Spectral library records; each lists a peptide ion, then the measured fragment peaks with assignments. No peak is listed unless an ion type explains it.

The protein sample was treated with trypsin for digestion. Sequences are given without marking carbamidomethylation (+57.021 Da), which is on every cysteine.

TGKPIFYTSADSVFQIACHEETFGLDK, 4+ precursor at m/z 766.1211
262.139	31	y2+
274.103	22	int. SAD
358.212	29	int. PIF
432.246	22	y4+
579.314	22	y5+
644.376	71	b6+
680.369	28	y6+
807.444	37	b7+
809.409	30	y7+
938.452	49	y8+
1075.505	47	y9+
1235.535	38	y10+
1306.574	100	y11+
1694.781	75	y14+
Assignment confidence: confident

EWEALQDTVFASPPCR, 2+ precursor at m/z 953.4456
159.092	8	imm(W)
175.119	20	y1+
201.123	6	int. TV
244.094	10	int. QD
298.119	58	b2-H2O+
316.129	8	b2+
427.166	14	b3-H2O+
445.174	8	b3+
498.202	16	b4-H2O+
529.255	100	y4+
616.290	33	y5+
834.393	22	y7+
1034.513	19	y9+
1277.605	9	y11+
Assignment confidence: confident